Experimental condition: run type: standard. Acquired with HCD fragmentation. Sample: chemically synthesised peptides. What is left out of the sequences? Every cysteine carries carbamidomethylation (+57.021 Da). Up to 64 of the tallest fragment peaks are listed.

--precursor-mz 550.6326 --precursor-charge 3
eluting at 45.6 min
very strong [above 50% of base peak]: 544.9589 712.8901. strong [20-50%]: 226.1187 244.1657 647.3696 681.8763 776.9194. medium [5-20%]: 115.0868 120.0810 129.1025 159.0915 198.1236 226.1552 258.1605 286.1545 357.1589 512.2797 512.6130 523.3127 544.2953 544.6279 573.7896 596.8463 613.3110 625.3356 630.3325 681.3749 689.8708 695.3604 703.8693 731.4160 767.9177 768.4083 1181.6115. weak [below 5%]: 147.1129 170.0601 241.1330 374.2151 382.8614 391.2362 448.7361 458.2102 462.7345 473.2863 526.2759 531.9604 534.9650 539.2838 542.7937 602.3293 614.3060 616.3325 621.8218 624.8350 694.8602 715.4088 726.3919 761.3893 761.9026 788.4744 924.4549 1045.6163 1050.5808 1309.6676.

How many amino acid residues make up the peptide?
14 residues long.

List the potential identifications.
PQMTFGSLQRIFPK 0.99

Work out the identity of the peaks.
712.89 y(12)^2, 544.96 precursor-NH3^3, 226.12 b(2), 776.92 y(13)^2, 647.37 y(11)^2, 244.17 y(2), 768.41 y(13)-NH3^2, 703.87 b(12)^2, 544.63 precursor-H2O^3, 596.85 y(10)^2, 630.33 b(11)^2, 198.12 a(2), 129.10 y(1)-H2O, 120.08 F immonium, 573.79 b(10)^2, 357.16 b(3), 523.31 y(9)^2, 226.16 y(2)-H2O, 695.36 b(12)-NH3^2, 767.92 y(13)-H2O^2, 391.24 y(3), 147.11 y(1), 1045.62 y(9), 788.47 y(6), 694.86 b(12)-H2O^2, 621.82 b(11)-NH3^2, 458.21 b(4)
Looks chimeric with: WVLFEEKLEVAAGR [z=3] - 286.15 b(2), 374.22 y(4), 473.29 y(5), 602.33 y(6), 715.41 y(7)